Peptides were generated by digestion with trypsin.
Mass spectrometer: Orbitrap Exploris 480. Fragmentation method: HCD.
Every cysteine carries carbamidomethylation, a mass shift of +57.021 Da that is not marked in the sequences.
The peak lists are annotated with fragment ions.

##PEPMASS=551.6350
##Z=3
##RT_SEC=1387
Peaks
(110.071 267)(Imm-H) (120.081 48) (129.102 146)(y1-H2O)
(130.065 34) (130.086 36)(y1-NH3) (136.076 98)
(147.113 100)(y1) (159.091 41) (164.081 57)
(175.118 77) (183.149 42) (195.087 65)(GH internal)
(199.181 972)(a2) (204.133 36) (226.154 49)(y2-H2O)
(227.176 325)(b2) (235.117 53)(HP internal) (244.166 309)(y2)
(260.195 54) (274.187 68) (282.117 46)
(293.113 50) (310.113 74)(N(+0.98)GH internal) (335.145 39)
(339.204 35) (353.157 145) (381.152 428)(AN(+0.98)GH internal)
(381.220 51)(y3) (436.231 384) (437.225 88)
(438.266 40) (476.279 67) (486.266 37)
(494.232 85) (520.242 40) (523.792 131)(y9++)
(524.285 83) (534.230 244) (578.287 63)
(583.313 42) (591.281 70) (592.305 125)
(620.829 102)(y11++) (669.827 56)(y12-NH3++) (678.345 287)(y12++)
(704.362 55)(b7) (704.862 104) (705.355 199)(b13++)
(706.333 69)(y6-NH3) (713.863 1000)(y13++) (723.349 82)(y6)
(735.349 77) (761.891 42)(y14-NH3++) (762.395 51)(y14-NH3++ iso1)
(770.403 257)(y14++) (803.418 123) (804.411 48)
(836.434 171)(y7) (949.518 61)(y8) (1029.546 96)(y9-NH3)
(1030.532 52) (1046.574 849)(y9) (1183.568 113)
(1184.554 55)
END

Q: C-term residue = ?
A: Lysine, written K.

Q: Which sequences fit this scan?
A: LLAN(+0.98)GHPILNNNHPK [99%]

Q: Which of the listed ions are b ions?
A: b2, b7 and b13.

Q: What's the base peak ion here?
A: m/z 713.863 is identified as y13++, representing the last 13 residues (ANGHPILNNNHPK), charge 2+.